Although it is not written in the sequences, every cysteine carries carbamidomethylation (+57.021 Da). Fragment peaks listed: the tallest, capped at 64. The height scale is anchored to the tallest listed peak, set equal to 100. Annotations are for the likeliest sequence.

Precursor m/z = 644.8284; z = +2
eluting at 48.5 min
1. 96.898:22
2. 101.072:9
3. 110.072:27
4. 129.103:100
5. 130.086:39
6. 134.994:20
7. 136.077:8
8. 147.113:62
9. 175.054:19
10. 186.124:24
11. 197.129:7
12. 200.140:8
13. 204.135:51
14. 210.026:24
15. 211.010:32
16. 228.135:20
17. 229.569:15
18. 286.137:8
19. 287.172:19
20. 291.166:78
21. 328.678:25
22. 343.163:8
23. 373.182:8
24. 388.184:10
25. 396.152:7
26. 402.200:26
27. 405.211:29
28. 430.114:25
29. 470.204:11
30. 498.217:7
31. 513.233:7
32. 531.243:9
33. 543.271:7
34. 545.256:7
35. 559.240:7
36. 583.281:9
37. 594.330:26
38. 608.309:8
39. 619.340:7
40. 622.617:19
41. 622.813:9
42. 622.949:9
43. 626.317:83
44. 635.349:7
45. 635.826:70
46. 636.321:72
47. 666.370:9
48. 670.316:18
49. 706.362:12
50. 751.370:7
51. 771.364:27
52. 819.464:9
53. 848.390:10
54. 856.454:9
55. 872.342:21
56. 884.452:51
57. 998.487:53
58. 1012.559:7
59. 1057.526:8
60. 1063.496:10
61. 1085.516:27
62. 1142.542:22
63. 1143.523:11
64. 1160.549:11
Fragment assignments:
m/z 147.11: y1
m/z 204.14: y2
m/z 291.17: y3
m/z 405.21: y4
m/z 619.34: y6
m/z 706.36: y7
m/z 819.46: y8
m/z 470.20: b4
m/z 583.28: b5
m/z 670.32: b6
m/z 771.36: b7
m/z 884.45: b8
m/z 998.49: b9
m/z 1085.52: b10
m/z 543.27: b10++
m/z 1142.54: b11
m/z 129.10: y1-H2O
m/z 130.09: y1-NH3
m/z 186.12: y2-H2O
m/z 388.18: y4-NH3
m/z 856.45: a8
m/z 1057.53: a10
m/z 635.83: precursor-H2O++
m/z 636.32: precursor-NH3++
m/z 200.14: internal LN-CO
m/z 228.14: internal LN
m/z 101.07: immonium Q
Rank 1: (-17.03)-QSRDISTLNSGK [0.99]
Mods: cyclisation to pyroglutamate on the N-terminus
Theoretical neutral mass: 1287.6419 Da
Mass error: +0.3 ppm
Matched intensity: 59%
Bond coverage: 8 of 11
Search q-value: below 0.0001
Source protein: Dolichyl-diphosphooligosaccharide--protein glycosyltransferase subunit 1 (Rpn1, Q91YQ5)
Location: 506-517
Precursor neutral mass: 1287.642 Da
Order taken from the database: Q1-D4

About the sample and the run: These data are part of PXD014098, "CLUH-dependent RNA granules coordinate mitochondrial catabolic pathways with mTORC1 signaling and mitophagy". Biological source: Mus musculus. Conditions of this sample: material: primary hepatocytes; genotype: liver-specific Cluh knockout. Digested with trypsin. Data were collected with HCD fragmentation on Q Exactive.